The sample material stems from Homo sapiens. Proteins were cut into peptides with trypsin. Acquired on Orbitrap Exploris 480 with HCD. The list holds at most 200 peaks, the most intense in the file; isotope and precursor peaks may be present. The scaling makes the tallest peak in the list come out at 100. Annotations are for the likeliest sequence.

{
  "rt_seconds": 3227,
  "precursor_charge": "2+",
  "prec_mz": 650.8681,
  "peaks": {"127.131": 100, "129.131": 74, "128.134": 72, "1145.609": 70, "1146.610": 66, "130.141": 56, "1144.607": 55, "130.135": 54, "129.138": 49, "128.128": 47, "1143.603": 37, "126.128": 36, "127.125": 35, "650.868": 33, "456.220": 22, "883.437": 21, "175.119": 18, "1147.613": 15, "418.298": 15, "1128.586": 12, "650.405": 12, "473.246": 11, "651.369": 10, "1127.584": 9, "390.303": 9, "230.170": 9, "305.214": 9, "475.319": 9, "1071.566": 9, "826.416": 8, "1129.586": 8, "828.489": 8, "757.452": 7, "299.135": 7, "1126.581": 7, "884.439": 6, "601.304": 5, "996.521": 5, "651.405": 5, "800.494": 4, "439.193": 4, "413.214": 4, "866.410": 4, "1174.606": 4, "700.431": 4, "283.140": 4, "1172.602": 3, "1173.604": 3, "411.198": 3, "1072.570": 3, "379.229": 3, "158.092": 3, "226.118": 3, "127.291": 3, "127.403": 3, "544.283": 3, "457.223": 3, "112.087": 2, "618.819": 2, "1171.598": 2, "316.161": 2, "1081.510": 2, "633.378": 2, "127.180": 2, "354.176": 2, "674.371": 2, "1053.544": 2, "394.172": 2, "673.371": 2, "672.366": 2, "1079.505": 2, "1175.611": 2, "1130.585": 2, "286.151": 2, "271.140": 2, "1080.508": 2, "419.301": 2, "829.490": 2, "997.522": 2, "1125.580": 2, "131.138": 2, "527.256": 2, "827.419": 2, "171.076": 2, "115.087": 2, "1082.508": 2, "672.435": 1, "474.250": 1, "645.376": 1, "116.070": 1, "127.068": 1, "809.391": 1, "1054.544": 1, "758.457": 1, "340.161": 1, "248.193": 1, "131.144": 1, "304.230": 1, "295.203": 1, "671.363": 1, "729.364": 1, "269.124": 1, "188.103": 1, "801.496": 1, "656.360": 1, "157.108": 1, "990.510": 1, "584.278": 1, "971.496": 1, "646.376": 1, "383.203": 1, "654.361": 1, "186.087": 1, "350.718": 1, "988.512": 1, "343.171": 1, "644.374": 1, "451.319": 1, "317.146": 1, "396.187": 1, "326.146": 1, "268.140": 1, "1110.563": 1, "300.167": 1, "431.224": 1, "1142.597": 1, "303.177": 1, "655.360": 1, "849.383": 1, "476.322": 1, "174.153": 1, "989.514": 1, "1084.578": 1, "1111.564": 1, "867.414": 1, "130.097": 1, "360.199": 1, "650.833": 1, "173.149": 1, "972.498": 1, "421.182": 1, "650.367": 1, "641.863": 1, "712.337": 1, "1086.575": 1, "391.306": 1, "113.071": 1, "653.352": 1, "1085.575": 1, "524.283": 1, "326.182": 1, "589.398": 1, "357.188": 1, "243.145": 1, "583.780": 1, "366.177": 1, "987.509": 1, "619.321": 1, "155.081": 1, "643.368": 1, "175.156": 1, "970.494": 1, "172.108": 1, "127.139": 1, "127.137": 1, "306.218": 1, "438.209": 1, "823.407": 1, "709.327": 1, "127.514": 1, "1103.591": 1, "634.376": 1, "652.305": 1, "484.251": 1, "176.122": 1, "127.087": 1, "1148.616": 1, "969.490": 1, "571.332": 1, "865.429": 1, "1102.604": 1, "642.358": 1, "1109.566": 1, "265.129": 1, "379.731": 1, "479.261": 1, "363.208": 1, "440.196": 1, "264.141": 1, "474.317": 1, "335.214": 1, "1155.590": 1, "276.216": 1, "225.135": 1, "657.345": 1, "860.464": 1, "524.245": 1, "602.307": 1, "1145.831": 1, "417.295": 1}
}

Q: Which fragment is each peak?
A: y1 = 175.12, y2 = 303.18, y3 = 360.20, y4 = 473.25, y5 = 544.28, y6 = 601.30, y7 = 729.36, y8 = 826.42, y9 = 883.44, b1 = 418.30, b2 = 475.32, b4 = 700.43, b5 = 757.45, b6 = 828.49, y1-H2O = 157.11, y1-NH3 = 158.09, y2-NH3 = 286.15, y3-NH3 = 343.17, y4-NH3 = 456.22, y5-NH3 = 527.26, y6-NH3 = 584.28, y7-NH3 = 712.34, y8-NH3 = 809.39, y9-NH3 = 866.41, a1 = 390.30, a4 = 672.44, a6 = 800.49, p-H2O^2+ = 641.86, p^2+ = 650.87, int. GPQ = 283.14, int. P(ox)GQ = 299.14, int. GPQG = 340.16, int. PQGA = 354.18, int. PQGAP(ox)G = 524.25, immonium R-NH3 = 112.09, cleaved tag = 305.21, reporter = 126.13, reporter = 127.13, reporter = 127.13, reporter = 127.14, reporter = 127.14, reporter = 128.13, reporter = 128.13, reporter = 129.13, reporter = 129.14, reporter = 130.14, reporter = 130.14, reporter = 131.14, reporter = 131.14, y1 isotope = 176.12, cleaved tag isotope = 306.22, a1 isotope = 391.31, b1 isotope = 419.30, y4-NH3 isotope = 457.22, y4 isotope = 474.25, b2 isotope = 476.32, y6 isotope = 602.31, p^2+ isotope = 651.37, b5 isotope = 758.46, a6 isotope = 801.50, y8 isotope = 827.42, b6 isotope = 829.49, y9-NH3 isotope = 867.41, y9 isotope = 884.44

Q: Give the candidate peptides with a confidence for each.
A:
- (tmtpro)-LGPQGAP(ox)GQR (probable)

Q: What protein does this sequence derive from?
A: Collagen alpha-2(V) chain (COL5A2, P05997), residues 347 to 356.

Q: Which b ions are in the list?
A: b1, b2, b4, b5 and b6.